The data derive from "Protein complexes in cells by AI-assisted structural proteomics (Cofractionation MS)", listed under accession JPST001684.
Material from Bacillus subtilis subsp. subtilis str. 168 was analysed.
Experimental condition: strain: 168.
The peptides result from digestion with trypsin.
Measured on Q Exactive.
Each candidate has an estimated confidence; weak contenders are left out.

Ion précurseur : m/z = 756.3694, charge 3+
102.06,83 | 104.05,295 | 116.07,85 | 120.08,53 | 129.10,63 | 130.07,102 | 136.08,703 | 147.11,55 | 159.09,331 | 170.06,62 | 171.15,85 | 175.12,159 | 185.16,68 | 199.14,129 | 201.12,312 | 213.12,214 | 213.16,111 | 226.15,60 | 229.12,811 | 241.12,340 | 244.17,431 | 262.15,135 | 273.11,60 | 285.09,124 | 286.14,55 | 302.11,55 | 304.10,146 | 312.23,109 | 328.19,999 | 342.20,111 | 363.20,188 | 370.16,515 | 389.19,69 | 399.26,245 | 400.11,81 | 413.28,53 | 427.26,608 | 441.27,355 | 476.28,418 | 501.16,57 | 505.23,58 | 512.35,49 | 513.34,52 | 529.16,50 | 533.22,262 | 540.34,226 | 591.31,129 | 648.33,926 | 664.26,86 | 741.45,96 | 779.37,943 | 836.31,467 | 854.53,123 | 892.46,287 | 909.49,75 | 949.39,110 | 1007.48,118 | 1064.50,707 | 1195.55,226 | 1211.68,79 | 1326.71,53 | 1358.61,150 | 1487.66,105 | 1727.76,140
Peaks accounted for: E immonium (102.06) | M immonium (104.05) | Y immonium (136.08) | VV-CO internal (171.15) | y1 (175.12) | VI-CO internal (185.16) | VV internal (199.14) | a2 (201.12) | PE[Methyl]-CO internal (213.12) | VI internal (213.16) | b2 (229.12) | PE[Methyl] internal (241.12) | y2 (262.15) | E[Methyl]E internal (273.11) | GDI internal (286.14) | MGD internal (304.10) | VVI internal (312.23) | b3 (328.19) | y3 (363.20) | PE[Methyl]E internal (370.16) | a4 (399.26) | b4 (427.26) | EVVI internal (441.27) | y4 (476.28) | a5 (512.35) | PE[Methyl]EY internal (533.22) | b5 (540.34) | y5 (591.31) | y6 (648.33) | PE[Methyl]EYM internal (664.26) | y7 (779.37) | y8 (892.46) | b8 (909.49) | y9 (1007.48) | y10 (1064.50) | y11 (1195.55) | y12 (1358.61) | y13 (1487.66) | y15 (1727.76)
Proposed peptide: VEVVIPE[Methyl]EYMGDIMGDITSR (prob. 60%); alternatively VEVVIPEE[Methyl]YMGDIMGDITSR (prob. 25%)
The fragments leave the site open.
Protein: Elongation factor G (fusA, P80868); Location: 606-625; Precursor neutral mass: 2266.086 Da